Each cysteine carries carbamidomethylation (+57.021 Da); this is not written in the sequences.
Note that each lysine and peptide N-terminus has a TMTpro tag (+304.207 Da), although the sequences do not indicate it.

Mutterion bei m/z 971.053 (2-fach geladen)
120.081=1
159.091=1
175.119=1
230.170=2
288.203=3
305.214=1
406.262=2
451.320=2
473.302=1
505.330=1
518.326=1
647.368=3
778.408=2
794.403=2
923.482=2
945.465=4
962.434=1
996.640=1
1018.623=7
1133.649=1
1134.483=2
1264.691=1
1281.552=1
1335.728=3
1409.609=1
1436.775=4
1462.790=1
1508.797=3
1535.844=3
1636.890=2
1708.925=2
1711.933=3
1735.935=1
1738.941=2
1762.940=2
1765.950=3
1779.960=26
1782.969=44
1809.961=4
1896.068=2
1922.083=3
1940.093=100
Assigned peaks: y1 +K (451.320), y6 (996.640), y7 +D[Cation:Na] (1133.649), y8 +M (1264.691), y9 +A (1335.728), y10 +T (1436.775), y11 +V (1535.844), b1 +T (406.262), b2 +V (505.330), b6 (945.465), whole tag (305.214)
Best match: TVTAMDVVYALK with a sodium ion in place of a proton (+21.982 Da); the site is not settled
P(correct): 40%
Neutral mass: 1940.091 Da

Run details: The biological source of the sample is Rattus norvegicus. Proteins were subjected to digestion with trypsin. Recorded on Q Exactive HF.